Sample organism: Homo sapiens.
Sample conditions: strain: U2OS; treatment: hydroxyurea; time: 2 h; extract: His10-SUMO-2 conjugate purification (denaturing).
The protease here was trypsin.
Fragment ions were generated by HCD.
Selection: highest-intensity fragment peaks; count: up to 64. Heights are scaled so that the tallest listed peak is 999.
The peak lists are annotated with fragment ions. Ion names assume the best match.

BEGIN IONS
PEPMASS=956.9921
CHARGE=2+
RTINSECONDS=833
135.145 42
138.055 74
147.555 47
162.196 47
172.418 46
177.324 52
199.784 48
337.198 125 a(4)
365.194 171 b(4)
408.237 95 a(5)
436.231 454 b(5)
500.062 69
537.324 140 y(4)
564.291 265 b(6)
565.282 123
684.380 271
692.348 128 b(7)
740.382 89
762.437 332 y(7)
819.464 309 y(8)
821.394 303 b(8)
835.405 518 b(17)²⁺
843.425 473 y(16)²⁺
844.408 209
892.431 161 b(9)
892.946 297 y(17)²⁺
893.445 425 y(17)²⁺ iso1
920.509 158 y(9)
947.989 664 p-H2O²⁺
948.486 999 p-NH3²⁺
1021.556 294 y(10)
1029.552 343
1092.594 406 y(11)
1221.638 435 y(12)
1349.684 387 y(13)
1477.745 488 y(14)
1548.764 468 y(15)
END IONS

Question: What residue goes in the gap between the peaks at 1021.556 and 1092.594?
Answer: It works out to 71.038, which fits alanine (A) (residue mass 71.037).

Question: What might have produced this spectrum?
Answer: AGVHAQQEATTGPGAHRPK, probability 99%

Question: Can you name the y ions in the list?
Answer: y4, y7, y8, y9, y10, y11, y12, y13, y14, y15, y16 and y17.

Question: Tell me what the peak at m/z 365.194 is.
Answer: m/z 365.194 is identified as b(4), representing the first 4 residues (AGVH), charge 1+.